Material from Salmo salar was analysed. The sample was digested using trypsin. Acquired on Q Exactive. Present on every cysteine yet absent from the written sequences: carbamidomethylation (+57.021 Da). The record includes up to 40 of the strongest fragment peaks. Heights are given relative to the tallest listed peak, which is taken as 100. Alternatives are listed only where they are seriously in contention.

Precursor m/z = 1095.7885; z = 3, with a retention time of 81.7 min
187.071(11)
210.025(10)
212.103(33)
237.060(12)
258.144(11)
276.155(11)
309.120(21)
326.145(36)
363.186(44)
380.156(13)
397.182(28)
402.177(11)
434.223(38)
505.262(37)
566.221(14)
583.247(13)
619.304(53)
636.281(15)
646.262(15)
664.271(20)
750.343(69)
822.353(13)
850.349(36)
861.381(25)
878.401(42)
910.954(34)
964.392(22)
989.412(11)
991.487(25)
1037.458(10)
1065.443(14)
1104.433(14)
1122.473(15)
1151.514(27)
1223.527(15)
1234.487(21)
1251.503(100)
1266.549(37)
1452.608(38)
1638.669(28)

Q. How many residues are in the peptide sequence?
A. The peptide is 29 residues long.

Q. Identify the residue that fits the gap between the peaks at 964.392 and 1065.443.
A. The distance between the peaks is 101.051, which fits the residue mass of threonine (T), 101.048.

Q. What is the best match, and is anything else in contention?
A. FDYTHWNTGEPNNAGEGEDCLQMNAASEK
Certainty: 99%
Close rivals: none close

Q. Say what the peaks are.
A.
187.071: int GE
212.103: int PN
258.144: y2-H2O
276.155: y2
326.145: int PNN
363.186: y3
397.182: int PNNA
402.177: int YTH
434.223: y4
505.262: y5
583.247: int PNNAGE
619.304: y6
646.262: b5-H2O
664.271: b5
750.343: y7
822.353: a6
850.349: b6
861.381: y8-NH3
878.401: y8
964.392: b7
991.487: y9
1065.443: b8
1151.514: y10
1234.487: b10-NH3
1251.503: b10
1266.549: y11
1452.608: y13
1638.669: y15

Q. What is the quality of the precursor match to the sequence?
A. The calculated m/z equals 1095.7876; accordingly, the error equals +0.8 ppm.

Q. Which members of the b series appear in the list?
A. b5, b6, b7, b8 and b10.